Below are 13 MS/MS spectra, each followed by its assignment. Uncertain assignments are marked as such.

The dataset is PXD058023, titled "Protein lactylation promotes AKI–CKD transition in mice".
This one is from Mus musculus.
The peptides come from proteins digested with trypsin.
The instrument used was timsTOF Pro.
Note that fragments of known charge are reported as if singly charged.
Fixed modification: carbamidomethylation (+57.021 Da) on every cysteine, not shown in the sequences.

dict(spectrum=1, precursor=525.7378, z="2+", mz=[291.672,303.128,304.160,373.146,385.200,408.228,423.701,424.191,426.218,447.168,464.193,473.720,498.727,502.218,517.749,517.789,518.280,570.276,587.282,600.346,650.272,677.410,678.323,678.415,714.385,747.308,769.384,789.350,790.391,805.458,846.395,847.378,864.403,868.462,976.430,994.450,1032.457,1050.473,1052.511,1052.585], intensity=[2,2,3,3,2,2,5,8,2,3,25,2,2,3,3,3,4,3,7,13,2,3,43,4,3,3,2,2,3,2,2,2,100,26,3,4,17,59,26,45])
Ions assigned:
864.403  y5
1050.473  precursor
678.323  y4
464.193  y3
424.191  y5-17^2+
587.282  b4
423.701  y5-18^2+
373.146  b3
747.308  b5
976.430  y6-17
447.168  y3-17
304.160  y2
846.395  y5-18
847.378  y5-17
Sequences that fit:
#1 GEWK[hydroxyisobutyryl]CER (prob. 90%)
Modifications: hydroxyisobutyrylation on K4; Chemical formula: C44H67N13O15S; Matched intensity: 60%; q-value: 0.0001; Neutral mass: 1049.461 Da

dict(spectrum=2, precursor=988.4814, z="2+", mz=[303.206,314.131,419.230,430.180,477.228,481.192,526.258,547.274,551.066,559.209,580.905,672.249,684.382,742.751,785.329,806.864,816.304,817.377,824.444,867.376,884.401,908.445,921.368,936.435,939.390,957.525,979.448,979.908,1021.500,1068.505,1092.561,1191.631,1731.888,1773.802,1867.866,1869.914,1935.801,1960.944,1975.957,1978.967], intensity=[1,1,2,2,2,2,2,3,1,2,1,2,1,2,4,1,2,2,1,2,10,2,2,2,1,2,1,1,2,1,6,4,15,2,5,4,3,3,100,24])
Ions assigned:
1975.957  precursor
1731.888  y15
884.401  b8
1092.561  y9
785.329  b7
1191.631  y10
547.274  y5
908.445  y7
957.525  y8-64
867.376  b8-17
672.249  b6
303.206  y3
Sequences that fit:
#1 DEPDTNLVALM[Oxidation]K[hydroxyisobutyryl]EDGVK (prob. 40%)
Neutral mass: 1974.948 Da

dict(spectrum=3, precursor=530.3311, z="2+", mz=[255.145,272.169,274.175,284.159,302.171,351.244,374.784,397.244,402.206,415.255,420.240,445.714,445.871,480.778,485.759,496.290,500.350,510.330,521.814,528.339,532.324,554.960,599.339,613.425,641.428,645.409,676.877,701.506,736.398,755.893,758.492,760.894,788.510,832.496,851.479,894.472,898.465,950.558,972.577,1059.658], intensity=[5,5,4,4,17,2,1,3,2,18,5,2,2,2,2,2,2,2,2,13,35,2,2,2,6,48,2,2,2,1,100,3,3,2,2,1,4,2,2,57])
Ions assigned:
758.492  y6
1059.658  precursor
645.409  y5
532.324  y4
415.255  b3
302.171  b2
528.339  b4
641.428  b5
255.145  y2-17
272.169  y2
284.159  b2-18
274.175  a2
397.244  b3-18
510.330  b4-18
613.425  a5
521.814  precursor-17^2+
Sequences that fit:
#1 SK[hydroxyisobutyryl]LILFPR (prob. 90%)
Modifications: hydroxyisobutyrylation on K2; Chemical formula: C51H86N12O12; Matched intensity: 86%; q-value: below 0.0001; Neutral mass: 1058.648 Da

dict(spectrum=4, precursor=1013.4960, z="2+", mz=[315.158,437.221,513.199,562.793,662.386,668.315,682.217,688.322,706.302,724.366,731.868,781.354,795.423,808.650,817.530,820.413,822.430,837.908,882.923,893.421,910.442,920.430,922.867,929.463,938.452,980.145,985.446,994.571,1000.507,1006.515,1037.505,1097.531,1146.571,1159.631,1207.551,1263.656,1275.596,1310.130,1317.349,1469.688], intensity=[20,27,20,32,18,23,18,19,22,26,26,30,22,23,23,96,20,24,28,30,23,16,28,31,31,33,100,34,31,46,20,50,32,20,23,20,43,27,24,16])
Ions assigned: none
Sequences that fit: unassigned
Neutral mass: 2024.977 Da

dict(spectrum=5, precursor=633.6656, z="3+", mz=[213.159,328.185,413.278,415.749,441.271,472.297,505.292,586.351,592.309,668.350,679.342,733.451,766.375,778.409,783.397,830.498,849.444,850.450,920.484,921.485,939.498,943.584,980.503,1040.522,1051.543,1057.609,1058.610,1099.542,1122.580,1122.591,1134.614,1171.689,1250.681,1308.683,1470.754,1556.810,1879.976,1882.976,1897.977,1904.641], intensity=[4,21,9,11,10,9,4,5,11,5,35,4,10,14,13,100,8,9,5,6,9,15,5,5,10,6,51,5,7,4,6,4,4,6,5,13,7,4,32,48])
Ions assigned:
1897.977  precursor
778.409  y13^2+
939.498  y8
921.485  y8-18
668.350  y5
1099.542  b9-18
Sequences that fit:
#1 QK[hydroxyisobutyryl]TSEWIGTLVEQHR via the M+1 peak (prob. 20%)
#2 QK[hydroxyisobutyryl]TSEWIGTIVEQHR via the M+1 peak (prob. 20%)
Neutral mass: 1897.975 Da (M+1 peak)

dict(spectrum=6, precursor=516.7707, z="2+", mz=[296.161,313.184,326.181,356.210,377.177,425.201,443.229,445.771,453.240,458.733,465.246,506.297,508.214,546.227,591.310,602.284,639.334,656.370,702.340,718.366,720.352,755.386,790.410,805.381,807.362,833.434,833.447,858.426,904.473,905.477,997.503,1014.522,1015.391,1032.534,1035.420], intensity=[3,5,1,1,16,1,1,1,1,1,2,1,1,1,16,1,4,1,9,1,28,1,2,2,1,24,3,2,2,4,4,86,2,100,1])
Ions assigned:
1032.534  precursor
720.352  y5
833.434  y6
377.177  y3
591.310  y4
702.340  y5-18
313.184  b3
639.334  b5-17
296.161  y4^2+
904.473  y7
858.426  b7
425.201  b4-17
656.370  b5
Sequences that fit:
#1 QALEK[hydroxyisobutyryl]SDR (prob. 90%)
Modifications: hydroxyisobutyrylation on K5; Chemical formula: C42H73N13O17; Matched intensity: 64%; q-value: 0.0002; Neutral mass: 1031.527 Da

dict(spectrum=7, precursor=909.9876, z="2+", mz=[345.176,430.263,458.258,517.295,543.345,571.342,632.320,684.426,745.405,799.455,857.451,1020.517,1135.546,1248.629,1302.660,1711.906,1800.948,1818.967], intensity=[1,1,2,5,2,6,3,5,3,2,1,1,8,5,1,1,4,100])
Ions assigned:
1818.967  precursor
1135.546  y11
571.342  b5
1248.629  y12
517.295  y5
684.426  b6
632.320  y6
745.405  y7
799.455  b7
543.345  a5
458.258  b4
430.263  a4
1302.660  b12
1020.517  y10
345.176  b3
Sequences that fit:
#1 K[Lactyl]GSLLIDSSTIDPSVSK (prob. 90%)
Modifications: lactylation on K1; Chemical formula: C78H135N19O30; Matched intensity: 95%; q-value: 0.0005; Neutral mass: 1817.961 Da

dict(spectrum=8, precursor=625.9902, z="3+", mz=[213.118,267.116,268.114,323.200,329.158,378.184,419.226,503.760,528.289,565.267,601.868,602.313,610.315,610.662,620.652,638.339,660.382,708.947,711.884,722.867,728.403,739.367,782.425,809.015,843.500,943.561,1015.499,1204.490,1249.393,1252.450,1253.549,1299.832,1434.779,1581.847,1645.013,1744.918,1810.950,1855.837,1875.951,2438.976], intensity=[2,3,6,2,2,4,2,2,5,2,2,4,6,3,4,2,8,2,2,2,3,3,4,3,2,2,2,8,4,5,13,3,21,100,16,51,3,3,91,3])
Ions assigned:
1581.847  y13
1875.951  precursor
1744.918  y14
1434.779  y12
660.382  y11^2+
602.313  y6
782.425  y13-18^2+
267.116  a2
565.267  b8-17^2+
843.500  y8
Sequences that fit:
#1 MYFDK[hydroxyisobutyryl]YVLKPATEGK (prob. 40%)
Neutral mass: 1874.949 Da

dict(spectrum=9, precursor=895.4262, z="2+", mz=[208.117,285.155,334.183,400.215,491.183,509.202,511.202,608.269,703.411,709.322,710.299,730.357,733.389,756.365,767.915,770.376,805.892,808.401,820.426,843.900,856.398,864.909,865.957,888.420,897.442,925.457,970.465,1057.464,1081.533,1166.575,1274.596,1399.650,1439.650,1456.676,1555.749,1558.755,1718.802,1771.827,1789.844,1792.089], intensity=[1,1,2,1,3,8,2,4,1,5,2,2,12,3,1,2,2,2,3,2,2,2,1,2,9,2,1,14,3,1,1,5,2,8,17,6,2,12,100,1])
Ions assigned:
1789.844  precursor
1555.749  y13
1057.464  y9
733.389  b6
509.202  y4
1456.676  y12
709.322  y6
1399.650  y11
608.269  y5
1081.533  b9
491.183  y4-18
820.426  b7
1439.650  y12-17
1718.802  y14
856.398  y7
334.183  b3
285.155  int. VGQ
Sequences that fit:
#1 AYVGQK[hydroxyisobutyryl]SNFTVDCSK (prob. 90%)
Modifications: hydroxyisobutyrylation on K6; Chemical formula: C77H120N20O27S; Matched intensity: 76%; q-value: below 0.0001; Neutral mass: 1788.838 Da

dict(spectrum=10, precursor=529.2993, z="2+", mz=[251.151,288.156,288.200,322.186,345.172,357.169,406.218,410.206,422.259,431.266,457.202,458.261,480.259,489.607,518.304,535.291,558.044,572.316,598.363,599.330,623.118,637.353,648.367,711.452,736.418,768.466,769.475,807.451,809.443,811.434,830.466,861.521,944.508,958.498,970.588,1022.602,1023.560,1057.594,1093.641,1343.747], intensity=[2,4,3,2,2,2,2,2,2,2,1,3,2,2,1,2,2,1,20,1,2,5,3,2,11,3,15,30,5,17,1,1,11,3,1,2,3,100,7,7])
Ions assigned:
1057.594  precursor
807.451  y5
944.508  y6
736.418  b5
288.156  y4-18^2+
251.151  b2
322.186  y2
Sequences that fit:
#1 LHK[hydroxyisobutyryl]DRFR (prob. 50%)
#2 LHAVLFMAR (prob. 5%)
Neutral mass: 1056.584 Da

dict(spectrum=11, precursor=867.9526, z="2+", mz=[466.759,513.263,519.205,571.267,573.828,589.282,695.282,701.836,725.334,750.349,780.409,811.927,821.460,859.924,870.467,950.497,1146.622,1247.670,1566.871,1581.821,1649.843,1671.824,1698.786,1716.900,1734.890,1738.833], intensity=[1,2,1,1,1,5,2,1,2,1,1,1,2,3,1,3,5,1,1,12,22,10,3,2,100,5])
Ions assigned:
1734.890  precursor
589.282  b5
1146.622  y10
950.497  y8
821.460  y7
571.267  b5-18
1247.670  y11
Sequences that fit:
#1 DTGK[hydroxyisobutyryl]TPVEPEVAIHR (prob. 30%)
Neutral mass: 1733.891 Da

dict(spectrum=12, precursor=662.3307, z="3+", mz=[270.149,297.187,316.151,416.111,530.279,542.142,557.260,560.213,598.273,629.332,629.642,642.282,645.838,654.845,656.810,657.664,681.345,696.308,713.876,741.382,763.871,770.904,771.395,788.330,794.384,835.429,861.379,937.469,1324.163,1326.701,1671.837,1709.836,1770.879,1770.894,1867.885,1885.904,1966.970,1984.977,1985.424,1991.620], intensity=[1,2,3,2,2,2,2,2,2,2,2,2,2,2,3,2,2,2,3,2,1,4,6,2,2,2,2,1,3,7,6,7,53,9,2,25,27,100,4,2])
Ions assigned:
1984.977  precursor
1770.879  y14
1885.904  y15
1326.701  y10
770.904  y12^2+
316.151  b3
835.429  y13^2+
1867.885  y15-18
788.330  b7
654.845  y10-18^2+
629.332  y5
560.213  b5
557.260  b9-17^2+
Sequences that fit:
#1 VDTEDVEKK[hydroxyisobutyryl]PESFFTK (prob. 45%)
#2 VDTEDVEK[hydroxyisobutyryl]KPESFFTK (prob. 40%)
Neutral mass: 1983.970 Da

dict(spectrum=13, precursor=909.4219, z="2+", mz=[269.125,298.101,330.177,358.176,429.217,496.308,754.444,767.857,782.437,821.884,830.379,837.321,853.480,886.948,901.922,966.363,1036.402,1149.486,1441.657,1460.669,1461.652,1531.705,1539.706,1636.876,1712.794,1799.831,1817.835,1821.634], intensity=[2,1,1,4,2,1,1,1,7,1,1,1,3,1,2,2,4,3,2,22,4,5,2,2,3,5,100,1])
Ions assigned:
1817.835  precursor
1460.669  y11
782.437  b7
1531.705  y12
1036.402  y8
358.176  b4
853.480  b8
1149.486  y9
269.125  b3-18
830.379  y13^2+
330.177  a4
754.444  a7
821.884  y13-17^2+
Sequences that fit:
#1 GTQAPK[hydroxyisobutyryl]LAENFCVCH (prob. 40%)
Neutral mass: 1816.829 Da